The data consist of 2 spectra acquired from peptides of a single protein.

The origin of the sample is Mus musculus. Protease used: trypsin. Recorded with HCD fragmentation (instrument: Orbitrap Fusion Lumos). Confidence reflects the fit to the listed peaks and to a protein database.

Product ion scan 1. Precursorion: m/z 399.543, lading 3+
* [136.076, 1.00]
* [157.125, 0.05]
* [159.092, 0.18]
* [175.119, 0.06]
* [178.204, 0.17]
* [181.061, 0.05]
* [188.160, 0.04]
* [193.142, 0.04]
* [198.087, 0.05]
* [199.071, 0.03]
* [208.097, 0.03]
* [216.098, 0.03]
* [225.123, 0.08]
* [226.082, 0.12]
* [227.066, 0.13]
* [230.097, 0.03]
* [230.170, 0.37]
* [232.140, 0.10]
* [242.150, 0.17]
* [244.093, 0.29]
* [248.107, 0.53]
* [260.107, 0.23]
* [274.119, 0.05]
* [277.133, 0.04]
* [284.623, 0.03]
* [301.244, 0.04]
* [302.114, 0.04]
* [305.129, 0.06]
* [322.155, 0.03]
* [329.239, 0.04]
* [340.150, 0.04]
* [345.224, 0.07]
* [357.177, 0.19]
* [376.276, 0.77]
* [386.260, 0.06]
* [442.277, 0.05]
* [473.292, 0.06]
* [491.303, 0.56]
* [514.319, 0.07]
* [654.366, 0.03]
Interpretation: IQDWYDK(tmt) (98%)
Peak labels: 136.076 is imm. Y; 376.276 is y1; 491.303 is y2; 230.170 is tag ion; 244.093 is QD internal; 357.177 is b3; 159.092 is imm. W; 242.150 is b2; 225.123 is b2-NH3; 473.292 is y2-H2O; 274.119 is DW-CO internal; 340.150 is b3-NH3; 302.114 is DW internal; 216.098 is QD-CO internal; 654.366 is y3

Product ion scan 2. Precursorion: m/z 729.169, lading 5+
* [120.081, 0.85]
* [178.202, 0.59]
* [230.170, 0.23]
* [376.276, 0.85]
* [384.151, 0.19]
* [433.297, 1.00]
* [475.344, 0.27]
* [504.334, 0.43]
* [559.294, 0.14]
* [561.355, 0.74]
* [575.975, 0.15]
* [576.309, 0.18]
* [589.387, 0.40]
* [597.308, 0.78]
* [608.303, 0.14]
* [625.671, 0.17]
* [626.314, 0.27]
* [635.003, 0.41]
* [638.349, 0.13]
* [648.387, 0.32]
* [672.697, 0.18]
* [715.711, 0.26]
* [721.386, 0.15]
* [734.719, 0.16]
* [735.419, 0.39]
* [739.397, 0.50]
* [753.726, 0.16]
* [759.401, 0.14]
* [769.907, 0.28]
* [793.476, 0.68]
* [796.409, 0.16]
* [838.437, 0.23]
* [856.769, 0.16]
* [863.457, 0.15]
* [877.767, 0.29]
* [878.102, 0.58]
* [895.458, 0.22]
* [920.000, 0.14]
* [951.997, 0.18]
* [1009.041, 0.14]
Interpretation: M(ox)RLEK(tmt)EIETYHNLLEGGQEDFESSGAGK(tmt) (99%)
Peak labels: 433.297 is y2; 120.081 is imm. F; 376.276 is y1; 597.308 is b12 3+; 561.355 is y4; 878.102 is b20 3+ iso1; 504.334 is y3; 635.003 is b13 3+; 735.419 is y6; 648.387 is y5; 877.767 is b20 3+; 769.907 is b10 2+; 715.711 is b15 3+; 838.437 is b11 2+; 230.170 is tag ion; 895.458 is b12 2+; 951.997 is b13 2+; 672.697 is b14 3+; 753.726 is b17 3+; 734.719 is b16 3+; 796.409 is b18 3+; 559.294 is b11 3+

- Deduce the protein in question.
  Keratin, type I cytoskeletal 9 (KRT9, P35527, Homo sapiens).

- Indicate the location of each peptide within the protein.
  IQDWYDK (185-191), MRLEKEIETYHNLLEGGQEDFESSGAGK (445-472).

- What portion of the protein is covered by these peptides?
  35 out of 623 residues (6%).